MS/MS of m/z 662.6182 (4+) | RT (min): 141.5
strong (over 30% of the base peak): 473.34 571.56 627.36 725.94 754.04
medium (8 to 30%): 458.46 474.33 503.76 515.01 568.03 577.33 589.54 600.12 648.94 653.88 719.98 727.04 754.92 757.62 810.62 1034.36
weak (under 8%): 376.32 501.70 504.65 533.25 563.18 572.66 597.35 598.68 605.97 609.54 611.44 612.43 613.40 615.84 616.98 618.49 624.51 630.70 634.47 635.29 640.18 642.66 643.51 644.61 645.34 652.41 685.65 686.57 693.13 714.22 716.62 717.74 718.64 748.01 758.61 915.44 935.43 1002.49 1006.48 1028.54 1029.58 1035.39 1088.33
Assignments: y1 376.32; b7^2+ 458.46; y2 473.34; y2 iso1 474.33; b8^2+ 515.01; y8^2+ 568.03; b9^2+ 571.56; b10^2+ 600.12; y4 686.57; y11^2+ 754.04; b12^2+ 757.62; y12^2+ 810.62; b8 1028.54; b8 iso1 1029.58
Top hit: [TMT6plex]-LTFPGGLLIGC[Nethylmaleimide]SPGFM[Oxidation]NVPK[TMT6plex]
Estimated probability: 0.90
Molecular formula: C117[13C]8H197N25[15N]2O31S2 | Bond coverage: 8 of 19 | Taxon: Mus musculus | Measured neutral mass: 2646.444 Da | Residues whose order the peaks leave open: L1-L7, C11-S12, P13-M16, N17-V18

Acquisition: The sample comes from Mus musculus. The sample was digested using trypsin. Instrument: LTQ Orbitrap Velos; fragmentation: CID. Expect fragment mass errors of up to 0.5 m/z.